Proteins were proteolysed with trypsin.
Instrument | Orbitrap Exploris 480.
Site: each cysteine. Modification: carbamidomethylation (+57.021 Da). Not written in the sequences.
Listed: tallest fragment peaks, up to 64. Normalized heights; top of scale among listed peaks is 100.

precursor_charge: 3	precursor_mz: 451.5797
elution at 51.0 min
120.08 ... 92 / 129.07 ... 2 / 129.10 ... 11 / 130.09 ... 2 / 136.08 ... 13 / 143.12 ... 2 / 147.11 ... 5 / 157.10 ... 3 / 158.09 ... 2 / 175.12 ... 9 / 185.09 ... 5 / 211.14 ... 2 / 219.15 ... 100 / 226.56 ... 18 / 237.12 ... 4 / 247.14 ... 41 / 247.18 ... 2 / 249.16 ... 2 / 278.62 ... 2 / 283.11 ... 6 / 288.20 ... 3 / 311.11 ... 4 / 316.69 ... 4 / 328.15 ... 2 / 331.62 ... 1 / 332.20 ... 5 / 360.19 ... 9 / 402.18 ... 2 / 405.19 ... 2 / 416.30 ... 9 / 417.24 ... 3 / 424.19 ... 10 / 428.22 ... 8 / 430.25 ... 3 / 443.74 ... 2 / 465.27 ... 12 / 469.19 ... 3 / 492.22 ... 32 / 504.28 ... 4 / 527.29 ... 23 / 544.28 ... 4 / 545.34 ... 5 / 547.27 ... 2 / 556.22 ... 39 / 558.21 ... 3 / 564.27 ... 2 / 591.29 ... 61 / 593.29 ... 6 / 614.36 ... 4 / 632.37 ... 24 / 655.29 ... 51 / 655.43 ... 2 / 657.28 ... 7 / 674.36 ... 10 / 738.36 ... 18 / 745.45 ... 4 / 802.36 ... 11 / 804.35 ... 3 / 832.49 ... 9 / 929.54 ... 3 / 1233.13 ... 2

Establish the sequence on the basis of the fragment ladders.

The precursor at m/z 451.5797 with charge 3+ has a neutral mass of 1351.717 Da.

y series, C-terminal residue first, counted from water plus a proton (19.018):
y1 147.11: +128.09 = K
y3 416.30: +269.19 = a gap, perhaps L/I + R
y4 545.34: +129.04 = E
y5 632.37: +87.03 = S
y6 745.45: +113.08 = L/I
y7 832.49: +87.04 = S
y8 929.54: +97.05 = P
MH+ exceeds the last y ion by 423.18, corresponding to a gap, left open

The b series is read from the N-terminus and starts from a proton (1.007):
b2 311.11: +310.10 = a gap, perhaps M(+15.99) + Y
b3 424.19: +113.08 = L/I

These singly charged ions give only part of the sequence: [gap 310.10]LPSLSE[gap 269.19]K. Any L could be I.

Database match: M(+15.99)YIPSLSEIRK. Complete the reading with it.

M(+15.99)Y accounts for the 310.10 gap (calc. 310.099).
IR accounts for the 269.19 gap (calc. 269.185).
The whole peptide comes to 1351.717 Da, against 1351.717 measured.

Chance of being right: 0.99
Peak identities: 129.10: y1-H2O, 130.09: y1-NH3, 136.08: immonium Y, 147.11: y1, 283.11: a2, 311.11: b2, 316.69: y5²⁺, 360.19: b3-CH4SO, 416.30: y3, 424.19: b3, 430.25: parent-CH4SO³⁺, 465.27: y8²⁺, 544.28: b5-CH4SO, 545.34: y4, 614.36: y5-H2O, 632.37: y5, 745.45: y6, 832.49: y7, 929.54: y8